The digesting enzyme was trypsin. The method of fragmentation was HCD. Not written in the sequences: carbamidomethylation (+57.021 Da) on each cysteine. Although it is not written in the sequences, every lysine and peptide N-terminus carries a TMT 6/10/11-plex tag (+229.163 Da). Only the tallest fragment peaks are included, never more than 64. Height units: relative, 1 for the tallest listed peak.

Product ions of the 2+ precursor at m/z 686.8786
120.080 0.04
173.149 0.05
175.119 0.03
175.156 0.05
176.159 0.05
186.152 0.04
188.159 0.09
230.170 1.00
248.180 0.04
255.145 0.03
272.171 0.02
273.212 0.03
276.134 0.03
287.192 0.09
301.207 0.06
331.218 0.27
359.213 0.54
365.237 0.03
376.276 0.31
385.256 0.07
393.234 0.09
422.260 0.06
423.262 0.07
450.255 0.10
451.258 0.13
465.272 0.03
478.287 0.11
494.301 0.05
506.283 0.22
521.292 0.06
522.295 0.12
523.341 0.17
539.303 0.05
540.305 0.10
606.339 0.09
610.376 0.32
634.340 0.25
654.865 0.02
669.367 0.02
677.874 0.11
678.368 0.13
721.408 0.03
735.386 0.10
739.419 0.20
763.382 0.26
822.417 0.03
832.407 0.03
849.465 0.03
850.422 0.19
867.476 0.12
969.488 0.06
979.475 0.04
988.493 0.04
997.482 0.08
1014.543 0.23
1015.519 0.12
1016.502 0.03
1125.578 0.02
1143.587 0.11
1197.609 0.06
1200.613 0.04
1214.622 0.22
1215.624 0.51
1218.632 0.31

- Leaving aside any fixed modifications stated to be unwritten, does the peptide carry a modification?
  The answer is no.

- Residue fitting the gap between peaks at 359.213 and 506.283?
  The separation is 147.070, consistent with phenylalanine (F) at residue mass 147.068.

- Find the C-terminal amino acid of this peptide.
  K = lysine.

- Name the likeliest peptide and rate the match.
  EFQESFK - very strong

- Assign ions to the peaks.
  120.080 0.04 immonium F
173.149 0.05 n/a
175.119 0.03 n/a
175.156 0.05 n/a
176.159 0.05 n/a
186.152 0.04 n/a
188.159 0.09 n/a
230.170 1.00 intact tag
248.180 0.04 n/a
255.145 0.03 n/a
272.171 0.02 n/a
273.212 0.03 n/a
276.134 0.03 internal FQ
287.192 0.09 n/a
301.207 0.06 n/a
331.218 0.27 a1
359.213 0.54 b1
365.237 0.03 n/a
376.276 0.31 y1
385.256 0.07 n/a
393.234 0.09 n/a
422.260 0.06 n/a
423.262 0.07 n/a
450.255 0.10 n/a
451.258 0.13 n/a
465.272 0.03 n/a
478.287 0.11 a2
494.301 0.05 n/a
506.283 0.22 b2
521.292 0.06 n/a
522.295 0.12 n/a
523.341 0.17 y2
539.303 0.05 n/a
540.305 0.10 n/a
606.339 0.09 a3
610.376 0.32 y3
634.340 0.25 b3
654.865 0.02 n/a
669.367 0.02 n/a
677.874 0.11 precursor-H2O^2+
678.368 0.13 precursor-NH3^2+
721.408 0.03 y4-H2O
735.386 0.10 a4
739.419 0.20 y4
763.382 0.26 b4
822.417 0.03 a5
832.407 0.03 b5-H2O
849.465 0.03 y5-H2O
850.422 0.19 b5
867.476 0.12 y5
969.488 0.06 a6
979.475 0.04 b6-H2O
988.493 0.04 n/a
997.482 0.08 b6
1014.543 0.23 y6
1015.519 0.12 n/a
1016.502 0.03 n/a
1125.578 0.02 n/a
1143.587 0.11 n/a
1197.609 0.06 n/a
1200.613 0.04 n/a
1214.622 0.22 n/a
1215.624 0.51 n/a
1218.632 0.31 n/a

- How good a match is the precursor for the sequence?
  We calculate m/z 686.8793, so the error is -1.0 ppm.

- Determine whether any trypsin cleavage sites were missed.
  The peptide contains none.